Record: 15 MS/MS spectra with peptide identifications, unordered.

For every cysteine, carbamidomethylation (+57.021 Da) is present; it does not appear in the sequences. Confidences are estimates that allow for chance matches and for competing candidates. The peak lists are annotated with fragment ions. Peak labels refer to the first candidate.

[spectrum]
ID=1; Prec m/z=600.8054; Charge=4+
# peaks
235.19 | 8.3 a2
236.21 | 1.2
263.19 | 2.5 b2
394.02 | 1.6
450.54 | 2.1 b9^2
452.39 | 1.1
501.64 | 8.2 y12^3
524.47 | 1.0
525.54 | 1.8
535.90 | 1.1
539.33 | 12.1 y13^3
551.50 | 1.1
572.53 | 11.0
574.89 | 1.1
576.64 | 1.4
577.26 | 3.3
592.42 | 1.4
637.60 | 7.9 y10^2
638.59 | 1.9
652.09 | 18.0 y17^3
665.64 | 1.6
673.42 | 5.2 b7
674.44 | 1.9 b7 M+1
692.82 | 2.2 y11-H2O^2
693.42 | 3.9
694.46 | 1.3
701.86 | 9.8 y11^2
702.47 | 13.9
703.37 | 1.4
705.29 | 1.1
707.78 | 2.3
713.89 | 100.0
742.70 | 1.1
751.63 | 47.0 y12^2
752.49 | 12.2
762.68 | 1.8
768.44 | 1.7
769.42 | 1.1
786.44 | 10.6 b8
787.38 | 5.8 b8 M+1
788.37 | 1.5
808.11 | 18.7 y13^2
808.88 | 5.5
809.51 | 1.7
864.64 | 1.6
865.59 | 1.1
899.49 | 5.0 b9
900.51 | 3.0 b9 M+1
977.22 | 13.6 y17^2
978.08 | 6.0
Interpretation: DFGKPGALLVESHHDNEFFLK
How sure: 0.99

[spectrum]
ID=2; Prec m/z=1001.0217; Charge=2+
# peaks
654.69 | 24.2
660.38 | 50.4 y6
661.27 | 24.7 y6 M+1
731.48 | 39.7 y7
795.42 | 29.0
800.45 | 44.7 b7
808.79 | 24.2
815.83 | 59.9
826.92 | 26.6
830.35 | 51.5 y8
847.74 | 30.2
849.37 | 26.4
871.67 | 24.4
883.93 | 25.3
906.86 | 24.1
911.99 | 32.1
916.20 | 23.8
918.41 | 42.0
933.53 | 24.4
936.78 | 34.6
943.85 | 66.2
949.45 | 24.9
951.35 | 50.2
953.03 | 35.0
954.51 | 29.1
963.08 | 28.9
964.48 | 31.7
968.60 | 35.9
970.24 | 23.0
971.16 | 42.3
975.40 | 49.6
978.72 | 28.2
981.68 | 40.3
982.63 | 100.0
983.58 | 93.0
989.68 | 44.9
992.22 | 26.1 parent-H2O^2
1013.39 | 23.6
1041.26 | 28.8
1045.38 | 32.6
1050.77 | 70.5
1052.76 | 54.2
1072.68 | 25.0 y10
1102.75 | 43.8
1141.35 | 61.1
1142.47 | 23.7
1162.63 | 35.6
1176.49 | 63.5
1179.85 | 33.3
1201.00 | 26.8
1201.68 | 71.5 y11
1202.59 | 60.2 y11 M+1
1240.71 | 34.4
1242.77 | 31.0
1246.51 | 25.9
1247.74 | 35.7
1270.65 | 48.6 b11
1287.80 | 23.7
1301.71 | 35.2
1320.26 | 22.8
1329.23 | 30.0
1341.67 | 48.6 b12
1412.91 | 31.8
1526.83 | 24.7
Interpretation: LLEESEVEEIVAAIEAEK
How sure: 0.90

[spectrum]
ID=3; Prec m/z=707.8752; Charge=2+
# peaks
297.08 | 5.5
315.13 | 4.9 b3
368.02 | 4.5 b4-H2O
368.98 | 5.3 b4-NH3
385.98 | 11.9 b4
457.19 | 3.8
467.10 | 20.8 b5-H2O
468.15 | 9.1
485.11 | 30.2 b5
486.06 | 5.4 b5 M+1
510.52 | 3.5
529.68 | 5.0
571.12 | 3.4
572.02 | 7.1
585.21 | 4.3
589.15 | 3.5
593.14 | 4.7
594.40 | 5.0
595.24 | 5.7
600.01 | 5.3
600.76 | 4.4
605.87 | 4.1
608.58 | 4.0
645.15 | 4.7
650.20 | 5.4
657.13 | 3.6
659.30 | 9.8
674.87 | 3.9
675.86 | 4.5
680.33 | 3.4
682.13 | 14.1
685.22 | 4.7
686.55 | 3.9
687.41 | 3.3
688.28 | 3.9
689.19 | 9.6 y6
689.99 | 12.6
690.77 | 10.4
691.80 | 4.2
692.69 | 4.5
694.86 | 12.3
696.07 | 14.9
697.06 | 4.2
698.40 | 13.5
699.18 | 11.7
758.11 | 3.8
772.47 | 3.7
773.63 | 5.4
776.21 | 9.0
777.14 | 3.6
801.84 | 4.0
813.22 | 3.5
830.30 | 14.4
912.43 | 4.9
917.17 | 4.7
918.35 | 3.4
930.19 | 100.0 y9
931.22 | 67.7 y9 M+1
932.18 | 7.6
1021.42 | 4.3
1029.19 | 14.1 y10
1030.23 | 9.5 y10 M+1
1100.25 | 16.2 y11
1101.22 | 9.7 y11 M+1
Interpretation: NTVAVPSGGWSAIR
How sure: 0.90

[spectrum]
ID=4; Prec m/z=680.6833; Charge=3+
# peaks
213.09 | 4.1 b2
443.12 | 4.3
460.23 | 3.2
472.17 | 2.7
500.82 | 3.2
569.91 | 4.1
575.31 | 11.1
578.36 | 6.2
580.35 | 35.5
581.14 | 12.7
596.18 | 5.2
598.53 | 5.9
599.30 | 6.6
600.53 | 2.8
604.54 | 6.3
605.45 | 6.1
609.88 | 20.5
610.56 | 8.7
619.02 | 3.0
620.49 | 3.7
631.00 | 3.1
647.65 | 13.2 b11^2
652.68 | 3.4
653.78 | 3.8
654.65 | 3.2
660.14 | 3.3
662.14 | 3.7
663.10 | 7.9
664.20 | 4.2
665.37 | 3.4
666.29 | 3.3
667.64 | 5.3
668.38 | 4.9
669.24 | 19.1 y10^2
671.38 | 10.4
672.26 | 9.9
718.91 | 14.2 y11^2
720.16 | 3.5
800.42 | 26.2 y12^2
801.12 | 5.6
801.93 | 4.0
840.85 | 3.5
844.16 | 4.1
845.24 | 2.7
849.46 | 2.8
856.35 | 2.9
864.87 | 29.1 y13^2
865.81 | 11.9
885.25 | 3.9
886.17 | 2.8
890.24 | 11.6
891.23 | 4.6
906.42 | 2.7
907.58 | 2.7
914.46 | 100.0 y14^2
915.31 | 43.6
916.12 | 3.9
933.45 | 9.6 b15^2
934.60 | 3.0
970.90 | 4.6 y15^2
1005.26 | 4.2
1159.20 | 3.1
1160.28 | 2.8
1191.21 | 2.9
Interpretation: VIVEYVEAHRPYFFDR
How sure: 0.99

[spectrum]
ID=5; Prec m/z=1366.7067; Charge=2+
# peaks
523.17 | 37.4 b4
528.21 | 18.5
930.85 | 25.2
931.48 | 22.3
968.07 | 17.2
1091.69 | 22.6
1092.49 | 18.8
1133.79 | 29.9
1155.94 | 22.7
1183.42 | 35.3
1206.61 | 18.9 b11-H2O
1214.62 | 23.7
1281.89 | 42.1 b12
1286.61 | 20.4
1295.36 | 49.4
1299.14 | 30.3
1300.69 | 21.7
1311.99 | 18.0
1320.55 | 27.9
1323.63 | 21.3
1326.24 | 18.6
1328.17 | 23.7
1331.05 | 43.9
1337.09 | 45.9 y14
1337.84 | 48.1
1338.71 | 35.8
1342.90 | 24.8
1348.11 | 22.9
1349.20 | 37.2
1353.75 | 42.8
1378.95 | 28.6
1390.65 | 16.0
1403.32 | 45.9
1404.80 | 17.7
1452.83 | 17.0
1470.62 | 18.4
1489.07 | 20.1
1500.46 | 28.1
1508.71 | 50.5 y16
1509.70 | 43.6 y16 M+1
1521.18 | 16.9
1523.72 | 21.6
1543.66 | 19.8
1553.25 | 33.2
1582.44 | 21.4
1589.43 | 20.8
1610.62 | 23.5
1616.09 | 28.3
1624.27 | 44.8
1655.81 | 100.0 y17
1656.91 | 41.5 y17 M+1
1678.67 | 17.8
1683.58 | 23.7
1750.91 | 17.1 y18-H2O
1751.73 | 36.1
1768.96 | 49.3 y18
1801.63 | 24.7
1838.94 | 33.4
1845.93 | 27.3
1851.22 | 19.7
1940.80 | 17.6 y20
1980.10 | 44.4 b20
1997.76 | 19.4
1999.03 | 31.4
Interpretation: FPYDLVGTALFGDGASGVIVGAQPQPR
How sure: 0.90

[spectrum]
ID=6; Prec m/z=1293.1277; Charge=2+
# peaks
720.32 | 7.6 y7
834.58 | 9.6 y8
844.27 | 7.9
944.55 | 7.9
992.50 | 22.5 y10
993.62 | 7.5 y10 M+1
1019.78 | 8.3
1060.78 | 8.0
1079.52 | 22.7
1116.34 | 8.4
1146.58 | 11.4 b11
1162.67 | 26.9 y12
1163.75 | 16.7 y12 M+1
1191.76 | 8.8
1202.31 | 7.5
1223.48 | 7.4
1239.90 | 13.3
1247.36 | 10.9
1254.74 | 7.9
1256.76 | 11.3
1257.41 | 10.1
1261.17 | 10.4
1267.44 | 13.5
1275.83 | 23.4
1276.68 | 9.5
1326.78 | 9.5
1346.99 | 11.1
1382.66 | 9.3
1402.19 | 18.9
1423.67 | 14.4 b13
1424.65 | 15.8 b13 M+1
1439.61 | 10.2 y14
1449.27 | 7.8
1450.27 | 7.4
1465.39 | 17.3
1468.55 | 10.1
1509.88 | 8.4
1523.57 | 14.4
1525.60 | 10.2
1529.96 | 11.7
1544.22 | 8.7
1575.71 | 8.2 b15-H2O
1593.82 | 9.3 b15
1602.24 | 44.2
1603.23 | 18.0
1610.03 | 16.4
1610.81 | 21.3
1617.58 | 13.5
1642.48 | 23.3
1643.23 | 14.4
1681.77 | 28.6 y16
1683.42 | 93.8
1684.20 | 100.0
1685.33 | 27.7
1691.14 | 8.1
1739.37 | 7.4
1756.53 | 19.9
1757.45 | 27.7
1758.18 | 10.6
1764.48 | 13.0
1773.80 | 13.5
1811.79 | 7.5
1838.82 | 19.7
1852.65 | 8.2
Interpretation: SVEIAGFAENQNYGLGTNSLTSGQK
How sure: 0.90

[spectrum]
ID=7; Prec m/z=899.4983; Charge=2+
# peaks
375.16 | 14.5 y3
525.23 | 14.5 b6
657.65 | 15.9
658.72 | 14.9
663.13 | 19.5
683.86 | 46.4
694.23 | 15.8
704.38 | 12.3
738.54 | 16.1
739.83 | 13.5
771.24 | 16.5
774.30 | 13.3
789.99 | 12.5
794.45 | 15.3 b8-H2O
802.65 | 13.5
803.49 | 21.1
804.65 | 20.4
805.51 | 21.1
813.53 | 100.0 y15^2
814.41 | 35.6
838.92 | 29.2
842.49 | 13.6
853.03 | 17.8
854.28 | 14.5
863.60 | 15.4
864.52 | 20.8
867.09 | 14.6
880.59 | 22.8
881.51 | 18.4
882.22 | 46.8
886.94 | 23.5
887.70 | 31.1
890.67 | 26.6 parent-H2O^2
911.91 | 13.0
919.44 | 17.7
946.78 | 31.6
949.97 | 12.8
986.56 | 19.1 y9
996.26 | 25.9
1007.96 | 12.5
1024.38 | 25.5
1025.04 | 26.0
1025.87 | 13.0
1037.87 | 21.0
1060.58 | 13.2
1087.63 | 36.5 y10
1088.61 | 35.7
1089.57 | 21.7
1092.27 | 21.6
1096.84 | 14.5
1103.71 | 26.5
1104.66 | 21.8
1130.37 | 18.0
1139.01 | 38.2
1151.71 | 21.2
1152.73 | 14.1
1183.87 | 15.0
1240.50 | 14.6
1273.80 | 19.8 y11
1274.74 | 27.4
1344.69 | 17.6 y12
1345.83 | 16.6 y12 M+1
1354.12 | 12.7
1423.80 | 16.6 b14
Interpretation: ATPLAAWTNALELASLR
How sure: 0.90

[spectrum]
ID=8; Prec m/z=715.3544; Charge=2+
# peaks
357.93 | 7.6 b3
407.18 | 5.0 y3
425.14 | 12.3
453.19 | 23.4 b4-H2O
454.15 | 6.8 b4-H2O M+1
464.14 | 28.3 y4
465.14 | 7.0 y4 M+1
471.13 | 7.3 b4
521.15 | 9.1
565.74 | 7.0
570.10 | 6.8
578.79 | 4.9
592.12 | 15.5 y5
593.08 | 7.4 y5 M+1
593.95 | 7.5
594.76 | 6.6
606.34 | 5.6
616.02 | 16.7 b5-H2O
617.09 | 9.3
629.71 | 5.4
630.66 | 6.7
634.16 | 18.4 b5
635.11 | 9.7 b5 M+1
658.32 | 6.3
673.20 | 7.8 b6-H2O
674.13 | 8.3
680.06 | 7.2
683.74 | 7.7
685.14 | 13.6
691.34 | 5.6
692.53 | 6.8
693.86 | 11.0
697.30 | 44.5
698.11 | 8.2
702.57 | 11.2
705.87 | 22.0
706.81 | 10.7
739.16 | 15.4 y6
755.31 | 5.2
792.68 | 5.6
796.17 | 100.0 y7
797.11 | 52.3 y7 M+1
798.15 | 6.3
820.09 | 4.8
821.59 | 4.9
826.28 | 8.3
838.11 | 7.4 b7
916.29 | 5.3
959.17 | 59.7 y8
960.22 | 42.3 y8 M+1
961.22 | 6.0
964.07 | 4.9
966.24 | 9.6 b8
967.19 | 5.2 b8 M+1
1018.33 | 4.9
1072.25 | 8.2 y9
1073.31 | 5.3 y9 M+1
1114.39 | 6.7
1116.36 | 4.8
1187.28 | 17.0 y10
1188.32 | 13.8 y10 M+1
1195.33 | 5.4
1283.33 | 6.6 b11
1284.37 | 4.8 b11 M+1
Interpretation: EIDLYGFQGLM[Oxidation]K
How sure: 0.99

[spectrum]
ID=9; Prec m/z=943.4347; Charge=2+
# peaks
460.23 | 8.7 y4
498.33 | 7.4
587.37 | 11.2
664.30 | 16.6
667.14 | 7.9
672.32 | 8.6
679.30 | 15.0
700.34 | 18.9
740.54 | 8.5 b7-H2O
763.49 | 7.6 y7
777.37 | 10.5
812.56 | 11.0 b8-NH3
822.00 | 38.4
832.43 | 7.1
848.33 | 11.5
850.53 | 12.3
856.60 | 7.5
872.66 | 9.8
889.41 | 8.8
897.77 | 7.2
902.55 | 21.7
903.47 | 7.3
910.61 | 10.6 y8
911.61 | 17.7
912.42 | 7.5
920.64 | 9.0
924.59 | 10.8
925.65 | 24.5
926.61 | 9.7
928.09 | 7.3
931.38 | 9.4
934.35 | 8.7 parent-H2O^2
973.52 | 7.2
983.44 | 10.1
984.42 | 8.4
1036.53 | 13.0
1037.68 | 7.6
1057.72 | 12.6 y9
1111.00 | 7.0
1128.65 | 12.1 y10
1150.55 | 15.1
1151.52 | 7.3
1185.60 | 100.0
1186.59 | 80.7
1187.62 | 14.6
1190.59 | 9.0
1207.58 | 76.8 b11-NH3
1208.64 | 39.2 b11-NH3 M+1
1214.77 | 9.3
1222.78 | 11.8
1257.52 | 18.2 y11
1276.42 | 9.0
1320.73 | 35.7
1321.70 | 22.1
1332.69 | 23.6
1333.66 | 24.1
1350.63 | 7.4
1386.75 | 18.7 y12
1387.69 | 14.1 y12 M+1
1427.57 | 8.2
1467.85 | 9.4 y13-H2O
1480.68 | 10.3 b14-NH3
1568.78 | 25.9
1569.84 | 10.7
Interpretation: NATNVEEAFM[Oxidation]TMAAEIK
How sure: 0.90
Competing matches: NATNVEEAFMTM[Oxidation]AAEIK, probability 0.10
The peaks do not settle the modification site.

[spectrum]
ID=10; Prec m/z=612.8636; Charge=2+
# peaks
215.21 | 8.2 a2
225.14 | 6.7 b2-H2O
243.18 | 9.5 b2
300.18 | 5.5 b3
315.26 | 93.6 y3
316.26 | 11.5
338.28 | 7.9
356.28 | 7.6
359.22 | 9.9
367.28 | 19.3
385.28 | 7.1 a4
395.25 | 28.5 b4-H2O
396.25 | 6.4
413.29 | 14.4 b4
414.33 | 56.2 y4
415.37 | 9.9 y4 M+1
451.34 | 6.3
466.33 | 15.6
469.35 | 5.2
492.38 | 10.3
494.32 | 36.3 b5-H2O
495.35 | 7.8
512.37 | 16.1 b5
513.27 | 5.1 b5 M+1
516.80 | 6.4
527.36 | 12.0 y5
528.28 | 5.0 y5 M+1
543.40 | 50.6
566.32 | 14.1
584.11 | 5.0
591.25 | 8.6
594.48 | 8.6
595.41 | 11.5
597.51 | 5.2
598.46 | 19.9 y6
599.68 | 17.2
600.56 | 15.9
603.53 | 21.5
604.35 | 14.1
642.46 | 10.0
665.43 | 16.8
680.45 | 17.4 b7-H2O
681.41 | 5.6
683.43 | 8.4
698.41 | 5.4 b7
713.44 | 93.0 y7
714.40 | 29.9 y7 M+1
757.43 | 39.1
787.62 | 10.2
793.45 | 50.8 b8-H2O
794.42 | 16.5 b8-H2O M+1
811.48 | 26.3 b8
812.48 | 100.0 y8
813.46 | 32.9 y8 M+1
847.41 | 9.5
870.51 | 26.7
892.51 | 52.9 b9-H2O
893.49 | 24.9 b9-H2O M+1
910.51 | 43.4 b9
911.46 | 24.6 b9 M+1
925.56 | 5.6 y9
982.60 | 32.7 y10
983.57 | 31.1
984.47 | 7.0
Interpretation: ELGLVDAIVPAK
How sure: 0.99

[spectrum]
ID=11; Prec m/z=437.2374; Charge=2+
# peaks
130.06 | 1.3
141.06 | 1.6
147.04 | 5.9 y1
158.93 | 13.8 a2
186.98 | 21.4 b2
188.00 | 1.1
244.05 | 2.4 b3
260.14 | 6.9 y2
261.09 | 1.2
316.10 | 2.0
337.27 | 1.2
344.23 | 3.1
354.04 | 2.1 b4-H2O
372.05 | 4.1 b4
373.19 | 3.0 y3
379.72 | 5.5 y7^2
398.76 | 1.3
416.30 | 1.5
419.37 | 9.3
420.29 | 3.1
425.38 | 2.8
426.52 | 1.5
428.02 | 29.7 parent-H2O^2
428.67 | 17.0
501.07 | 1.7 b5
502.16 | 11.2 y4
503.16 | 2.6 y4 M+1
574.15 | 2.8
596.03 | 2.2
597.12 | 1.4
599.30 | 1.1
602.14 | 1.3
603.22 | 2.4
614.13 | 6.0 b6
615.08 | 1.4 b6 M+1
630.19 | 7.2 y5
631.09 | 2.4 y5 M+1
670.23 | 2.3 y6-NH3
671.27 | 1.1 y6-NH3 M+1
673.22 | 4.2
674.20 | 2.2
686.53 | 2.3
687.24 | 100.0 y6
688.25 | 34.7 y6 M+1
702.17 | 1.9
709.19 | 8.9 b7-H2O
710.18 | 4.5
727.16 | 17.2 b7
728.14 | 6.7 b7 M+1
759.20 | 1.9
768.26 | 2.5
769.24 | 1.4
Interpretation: DAGQELLK
How sure: 0.99

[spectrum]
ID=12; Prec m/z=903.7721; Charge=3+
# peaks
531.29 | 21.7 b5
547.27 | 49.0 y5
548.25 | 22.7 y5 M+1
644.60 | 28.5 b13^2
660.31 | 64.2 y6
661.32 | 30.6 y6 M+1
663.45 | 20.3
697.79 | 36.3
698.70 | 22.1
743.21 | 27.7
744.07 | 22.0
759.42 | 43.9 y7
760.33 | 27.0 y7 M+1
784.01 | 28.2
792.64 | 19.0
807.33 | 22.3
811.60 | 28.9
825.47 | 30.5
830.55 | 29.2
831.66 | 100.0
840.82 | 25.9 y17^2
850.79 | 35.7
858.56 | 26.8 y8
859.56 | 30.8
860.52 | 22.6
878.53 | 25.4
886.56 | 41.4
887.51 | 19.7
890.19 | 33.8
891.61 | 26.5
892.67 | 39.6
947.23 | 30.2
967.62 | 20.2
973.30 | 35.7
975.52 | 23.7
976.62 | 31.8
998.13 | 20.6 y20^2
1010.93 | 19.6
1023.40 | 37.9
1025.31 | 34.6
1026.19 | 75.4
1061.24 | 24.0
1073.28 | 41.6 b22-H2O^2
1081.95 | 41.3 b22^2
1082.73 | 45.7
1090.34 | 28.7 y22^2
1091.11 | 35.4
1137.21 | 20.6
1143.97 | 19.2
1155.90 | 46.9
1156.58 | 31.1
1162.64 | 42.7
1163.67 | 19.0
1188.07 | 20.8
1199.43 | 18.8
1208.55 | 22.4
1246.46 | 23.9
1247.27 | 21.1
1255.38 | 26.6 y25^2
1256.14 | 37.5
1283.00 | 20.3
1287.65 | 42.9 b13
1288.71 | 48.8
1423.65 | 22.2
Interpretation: TVWGSPSDLSSAVGSASFDVVLDNNGK
How sure: 0.90

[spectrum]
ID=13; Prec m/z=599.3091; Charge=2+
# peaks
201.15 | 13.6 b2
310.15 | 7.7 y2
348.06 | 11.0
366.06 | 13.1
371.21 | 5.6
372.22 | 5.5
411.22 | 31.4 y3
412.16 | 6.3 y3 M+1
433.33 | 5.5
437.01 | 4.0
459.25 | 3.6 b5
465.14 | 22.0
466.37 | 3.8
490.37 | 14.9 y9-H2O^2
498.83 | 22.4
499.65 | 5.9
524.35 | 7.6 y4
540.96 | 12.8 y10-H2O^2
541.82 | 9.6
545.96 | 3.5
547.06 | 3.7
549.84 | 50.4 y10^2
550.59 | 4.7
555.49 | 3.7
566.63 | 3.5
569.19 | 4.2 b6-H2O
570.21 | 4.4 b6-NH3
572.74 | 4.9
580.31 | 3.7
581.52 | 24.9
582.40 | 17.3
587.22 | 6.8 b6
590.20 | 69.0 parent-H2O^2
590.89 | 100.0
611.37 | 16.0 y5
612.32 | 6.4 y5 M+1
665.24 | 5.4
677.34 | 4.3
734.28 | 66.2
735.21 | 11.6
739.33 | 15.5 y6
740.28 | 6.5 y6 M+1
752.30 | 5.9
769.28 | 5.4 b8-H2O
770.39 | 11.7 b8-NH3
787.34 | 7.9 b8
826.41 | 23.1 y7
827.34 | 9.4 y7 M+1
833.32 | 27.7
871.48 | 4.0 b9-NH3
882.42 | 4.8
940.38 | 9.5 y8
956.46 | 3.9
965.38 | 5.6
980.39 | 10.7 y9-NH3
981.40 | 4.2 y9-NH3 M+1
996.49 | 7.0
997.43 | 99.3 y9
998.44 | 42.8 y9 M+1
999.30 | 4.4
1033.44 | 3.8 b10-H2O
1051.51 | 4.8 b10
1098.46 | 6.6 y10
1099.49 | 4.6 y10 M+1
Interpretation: VTGNSQSITYK
How sure: 0.99

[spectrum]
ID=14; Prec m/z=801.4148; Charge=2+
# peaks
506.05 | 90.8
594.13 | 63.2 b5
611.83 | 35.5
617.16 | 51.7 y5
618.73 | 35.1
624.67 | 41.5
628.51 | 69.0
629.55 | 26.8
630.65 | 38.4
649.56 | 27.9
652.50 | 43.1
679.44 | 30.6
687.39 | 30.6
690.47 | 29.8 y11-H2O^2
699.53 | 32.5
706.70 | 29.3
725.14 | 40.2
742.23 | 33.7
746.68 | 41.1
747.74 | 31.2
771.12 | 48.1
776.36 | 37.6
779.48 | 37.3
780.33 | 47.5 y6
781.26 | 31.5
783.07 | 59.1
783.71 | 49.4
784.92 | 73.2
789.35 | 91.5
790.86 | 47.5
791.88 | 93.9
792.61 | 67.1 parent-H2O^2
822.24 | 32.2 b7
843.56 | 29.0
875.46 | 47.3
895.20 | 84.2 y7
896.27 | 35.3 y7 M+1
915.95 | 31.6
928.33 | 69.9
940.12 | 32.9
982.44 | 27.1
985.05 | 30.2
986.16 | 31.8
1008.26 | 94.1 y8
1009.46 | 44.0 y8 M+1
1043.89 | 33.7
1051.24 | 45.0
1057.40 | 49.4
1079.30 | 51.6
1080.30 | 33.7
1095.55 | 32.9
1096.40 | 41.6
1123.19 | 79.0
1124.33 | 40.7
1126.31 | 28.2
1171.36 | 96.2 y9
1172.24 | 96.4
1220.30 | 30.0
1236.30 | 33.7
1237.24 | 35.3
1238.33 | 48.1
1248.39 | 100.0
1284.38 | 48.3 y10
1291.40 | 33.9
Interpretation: FGIIYIDYQNDLK
How sure: 0.99

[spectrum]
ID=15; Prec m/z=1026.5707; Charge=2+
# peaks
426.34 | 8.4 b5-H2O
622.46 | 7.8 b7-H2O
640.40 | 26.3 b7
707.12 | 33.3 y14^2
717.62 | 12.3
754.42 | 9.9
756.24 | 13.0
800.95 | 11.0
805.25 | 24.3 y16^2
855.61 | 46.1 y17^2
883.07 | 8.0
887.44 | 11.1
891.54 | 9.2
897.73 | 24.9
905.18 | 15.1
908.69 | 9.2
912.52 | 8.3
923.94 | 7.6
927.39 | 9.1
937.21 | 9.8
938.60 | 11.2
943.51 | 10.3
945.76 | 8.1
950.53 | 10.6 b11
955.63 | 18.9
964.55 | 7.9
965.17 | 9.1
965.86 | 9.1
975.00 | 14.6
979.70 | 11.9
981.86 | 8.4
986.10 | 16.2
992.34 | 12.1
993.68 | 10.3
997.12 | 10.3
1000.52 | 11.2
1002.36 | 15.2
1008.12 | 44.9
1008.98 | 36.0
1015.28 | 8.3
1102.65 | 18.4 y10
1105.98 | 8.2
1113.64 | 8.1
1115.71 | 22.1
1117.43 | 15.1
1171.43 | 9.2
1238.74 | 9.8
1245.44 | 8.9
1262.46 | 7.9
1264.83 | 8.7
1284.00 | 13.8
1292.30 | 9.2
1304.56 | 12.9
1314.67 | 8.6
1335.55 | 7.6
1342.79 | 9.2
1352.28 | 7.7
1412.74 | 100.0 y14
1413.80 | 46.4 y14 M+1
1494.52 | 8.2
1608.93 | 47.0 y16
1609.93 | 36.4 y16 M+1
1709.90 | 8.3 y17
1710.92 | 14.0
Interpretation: ASAITPVPGGVGPMTIAMLLR
How sure: 0.90

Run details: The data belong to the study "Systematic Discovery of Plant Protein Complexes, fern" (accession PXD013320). The biological source of the sample is Ceratopteris richardii. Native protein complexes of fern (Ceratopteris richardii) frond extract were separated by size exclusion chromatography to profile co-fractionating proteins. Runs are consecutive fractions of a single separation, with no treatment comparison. Protease: trypsin. Which instrument? Orbitrap Fusion. Low-resolution MS/MS; allow 0.5 m/z on fragment masses.